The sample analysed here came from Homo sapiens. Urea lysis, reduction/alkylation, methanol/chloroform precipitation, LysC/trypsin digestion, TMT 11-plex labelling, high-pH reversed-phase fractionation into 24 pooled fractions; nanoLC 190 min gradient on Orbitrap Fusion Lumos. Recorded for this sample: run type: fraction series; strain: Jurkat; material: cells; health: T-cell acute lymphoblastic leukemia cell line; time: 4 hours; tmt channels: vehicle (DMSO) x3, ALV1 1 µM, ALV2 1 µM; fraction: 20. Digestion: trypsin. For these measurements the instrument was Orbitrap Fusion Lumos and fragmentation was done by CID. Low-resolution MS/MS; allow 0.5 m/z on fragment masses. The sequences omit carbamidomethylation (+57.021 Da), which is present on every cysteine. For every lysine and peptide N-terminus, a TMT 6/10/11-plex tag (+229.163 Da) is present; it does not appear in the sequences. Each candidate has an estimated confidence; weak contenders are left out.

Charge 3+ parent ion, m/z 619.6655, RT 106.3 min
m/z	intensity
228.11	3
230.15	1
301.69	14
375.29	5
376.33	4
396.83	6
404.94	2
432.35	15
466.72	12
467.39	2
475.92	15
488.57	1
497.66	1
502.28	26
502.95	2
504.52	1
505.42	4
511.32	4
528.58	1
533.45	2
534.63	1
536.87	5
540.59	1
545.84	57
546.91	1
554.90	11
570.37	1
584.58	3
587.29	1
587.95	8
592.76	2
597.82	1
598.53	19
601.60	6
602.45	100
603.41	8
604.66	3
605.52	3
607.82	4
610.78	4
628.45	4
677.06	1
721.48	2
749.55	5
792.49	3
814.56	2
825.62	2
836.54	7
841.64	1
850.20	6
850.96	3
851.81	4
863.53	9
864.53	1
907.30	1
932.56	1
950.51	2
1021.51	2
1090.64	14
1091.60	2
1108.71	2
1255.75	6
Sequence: SFEQAASASFPEK (prob. 0.99)
PTMs: only the fixed ones | Chemical formula: C78[13C]8H131N17[15N]2O26 | Precursor error: +1.3 ppm | Intensity explained: 75% | Bond coverage: 8 of 12 | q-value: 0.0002 | Source protein: Polycomb group protein ASXL1 (ASXL1, Q8IXJ9) | Protein's organism: Homo sapiens | Residues the ladder does not order: S1-Q4, E12-K13
Peaks accounted for: 301.69: y(3)++, 375.29: y(4)++, 396.83: b(5)++, 432.35: b(6)++, 466.72: b(7)-H2O++, 475.92: b(7)++, 502.28: b(8)-H2O++, 505.42: y(2), 511.32: b(8)++, 545.84: b(9)-H2O++, 554.90: b(9)++, 602.45: y(3), 603.41: y(3) iso1, 628.45: b(10)++, 721.48: b(4), 749.55: y(4), 792.49: b(5), 836.54: y(5), 863.53: b(6), 864.53: b(6) iso1, 950.51: b(7), 1090.64: b(9)-H2O, 1108.71: b(9), 1255.75: b(10)